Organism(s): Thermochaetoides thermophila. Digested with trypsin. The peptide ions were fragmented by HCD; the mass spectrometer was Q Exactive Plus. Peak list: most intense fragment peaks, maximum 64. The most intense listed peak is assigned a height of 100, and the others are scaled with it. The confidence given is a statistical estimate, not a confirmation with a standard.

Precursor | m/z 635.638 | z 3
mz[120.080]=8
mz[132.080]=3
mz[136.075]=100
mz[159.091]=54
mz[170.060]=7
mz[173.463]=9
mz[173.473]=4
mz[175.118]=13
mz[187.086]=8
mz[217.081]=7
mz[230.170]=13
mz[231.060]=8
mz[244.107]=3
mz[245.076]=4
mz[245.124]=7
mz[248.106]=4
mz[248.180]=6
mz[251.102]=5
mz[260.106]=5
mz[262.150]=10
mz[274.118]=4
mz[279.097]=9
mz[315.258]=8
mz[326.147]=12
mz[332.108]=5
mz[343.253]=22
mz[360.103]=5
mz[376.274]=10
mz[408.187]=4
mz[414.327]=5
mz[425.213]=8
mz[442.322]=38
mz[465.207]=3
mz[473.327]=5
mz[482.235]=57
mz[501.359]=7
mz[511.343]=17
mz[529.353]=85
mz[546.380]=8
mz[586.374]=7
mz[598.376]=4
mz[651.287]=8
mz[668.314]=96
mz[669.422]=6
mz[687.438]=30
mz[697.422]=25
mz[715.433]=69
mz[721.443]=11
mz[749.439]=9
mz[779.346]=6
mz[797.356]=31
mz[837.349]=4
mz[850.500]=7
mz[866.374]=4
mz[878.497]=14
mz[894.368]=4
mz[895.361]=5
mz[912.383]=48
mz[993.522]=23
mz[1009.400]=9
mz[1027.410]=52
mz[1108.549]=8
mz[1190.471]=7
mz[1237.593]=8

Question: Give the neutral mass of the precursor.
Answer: 1903.892 Da, where the mass equals 3 times (m/z − 1.00728).

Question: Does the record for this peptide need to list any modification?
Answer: Yes, namely a TMT 6/10/11-plex tag on the N-terminus and deamidation on N7.

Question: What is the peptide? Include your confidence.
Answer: (+229.16)-LVSWYDN(+0.98)EWGYSR
How sure: very high

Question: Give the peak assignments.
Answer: imm Y at 136.075 | y5 at 668.314 | b3 at 529.353 | b4 at 715.433 | y4 at 482.235 | imm W at 159.091 | y8 at 1027.410 | y7 at 912.383 | b2 at 442.322 | y6 at 797.356 | a4 at 687.438 | b4-H2O at 697.422 | b6 at 993.522 | b1 at 343.253 | b3-H2O at 511.343 | b5 at 878.497 | y1 at 175.118 | whole tag at 230.170 | y5-NH3++ at 326.147 | y2 at 262.150 | internal YD at 279.097 | y8-H2O at 1009.400 | y3 at 425.213 | b8 at 1237.593 | b7 at 1108.549 | internal DN(+0.98) at 231.060 | y5-NH3 at 651.287 | a1 at 315.258 | y9 at 1190.471 | a5 at 850.500 | y2-NH3 at 245.124 | internal N(+0.98)E-CO at 217.081 | a3 at 501.359 | y6-H2O at 779.346 | y7-NH3 at 895.361 | a2 at 414.327 | internal DN(+0.98)E at 360.103 | internal YS at 251.102 | internal N(+0.98)E at 245.076 | internal SW at 274.118 | y3-NH3 at 408.187 | y7-H2O at 894.368 | y4-NH3 at 465.207 | internal WG at 244.107

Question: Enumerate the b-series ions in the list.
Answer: b1, b2, b3, b4, b5, b6, b7 and b8.

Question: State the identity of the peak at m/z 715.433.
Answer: At m/z 715.433: b4, corresponding to the first 4 residues (LVSW), charge 1+.

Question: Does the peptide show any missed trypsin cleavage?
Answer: No site was missed.

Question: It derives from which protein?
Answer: Glyceraldehyde-3-phosphate dehydrogenase (CTHT_0004880, G0RXZ8, Chaetomium thermophilum), residues 309 to 321.